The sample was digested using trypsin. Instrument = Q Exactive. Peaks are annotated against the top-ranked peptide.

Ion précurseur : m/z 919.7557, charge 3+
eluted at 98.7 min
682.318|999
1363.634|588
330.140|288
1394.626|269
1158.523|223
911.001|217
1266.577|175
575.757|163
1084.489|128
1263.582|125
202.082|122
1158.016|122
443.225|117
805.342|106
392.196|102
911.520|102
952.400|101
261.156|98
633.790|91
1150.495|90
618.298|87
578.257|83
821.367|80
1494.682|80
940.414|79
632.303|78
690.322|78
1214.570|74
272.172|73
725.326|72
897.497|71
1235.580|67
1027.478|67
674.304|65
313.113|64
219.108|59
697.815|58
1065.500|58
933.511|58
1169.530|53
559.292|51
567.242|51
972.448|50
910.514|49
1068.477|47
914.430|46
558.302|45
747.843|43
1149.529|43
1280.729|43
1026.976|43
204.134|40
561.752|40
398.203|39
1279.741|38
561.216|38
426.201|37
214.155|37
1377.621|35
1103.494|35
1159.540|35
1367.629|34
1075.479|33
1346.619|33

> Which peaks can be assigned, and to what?
204.134 y2, 261.156 y3, 392.196 y4, 578.257 y6, 725.326 y7, 940.414 y9, 1068.477 y10, 1169.530 y11, 1266.577 y12, 633.790 y12(2+), 1363.634 y13, 682.318 y13(2+), 1494.682 y14, 747.843 y14(2+), 1026.976 y20(2+), 1150.495 b11, 575.757 b11(2+), 1263.582 b12, 632.303 b12(2+), 1394.626 b13, 697.815 b13(2+), 1346.619 y13-17, 1075.479 y21-17(2+), 313.113 b3-18, 426.201 b4-18, 567.242 b11-17(2+), 1377.621 b13-17, 1027.478 y20(2+)+i

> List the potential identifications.
SDQLFNGHGGHIMPPTQSQFGEMGGK
Confidence: secure

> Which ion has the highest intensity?
m/z: 682.318 | Ion: y13(2+) | Description: the last 13 residues (PPTQSQFGEMGGK), charge 2+

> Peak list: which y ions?
y2, y3, y4, y6, y7, y9, y10, y11, y12, y13, y14 and y20.

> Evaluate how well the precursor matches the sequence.
The calculated m/z equals 919.7551; accordingly, the error equals +0.6 ppm.

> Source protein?
MI domain-containing protein (Eif4g2, Q3U9U9, Mus musculus), residues 196 to 221.